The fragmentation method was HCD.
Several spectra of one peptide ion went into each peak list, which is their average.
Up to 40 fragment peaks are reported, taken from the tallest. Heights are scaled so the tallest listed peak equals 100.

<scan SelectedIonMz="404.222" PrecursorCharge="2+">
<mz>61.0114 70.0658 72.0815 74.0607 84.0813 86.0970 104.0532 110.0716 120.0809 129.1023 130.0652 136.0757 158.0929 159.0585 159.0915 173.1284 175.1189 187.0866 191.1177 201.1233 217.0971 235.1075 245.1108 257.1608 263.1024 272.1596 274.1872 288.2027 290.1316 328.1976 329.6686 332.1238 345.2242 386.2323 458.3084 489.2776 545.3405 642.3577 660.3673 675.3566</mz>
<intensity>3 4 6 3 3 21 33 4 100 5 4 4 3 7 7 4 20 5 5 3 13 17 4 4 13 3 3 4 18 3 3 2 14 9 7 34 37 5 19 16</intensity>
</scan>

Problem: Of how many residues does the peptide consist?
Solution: The peptide has 7 residues.

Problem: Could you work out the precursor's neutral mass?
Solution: The value is 806.429 Da, the product of (m/z − 1.00728) and 2.

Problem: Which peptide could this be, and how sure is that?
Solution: FDSLAVR
ID confidence: very high, 99%

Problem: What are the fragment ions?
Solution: 72.0815 imm(V) | 86.0970 imm(L/I) | 120.0809 imm(F) | 158.0929 y1-NH3 | 173.1284 internal-SL-CO | 175.1189 y1 | 201.1233 internal-SL | 235.1075 a2 | 257.1608 y2-NH3 | 263.1024 b2 | 272.1596 internal-SLA | 274.1872 y2 | 328.1976 y3-NH3 | 332.1238 b3-H2O | 345.2242 y3 | 458.3084 y4 | 545.3405 y5 | 642.3577 y6-H2O | 660.3673 y6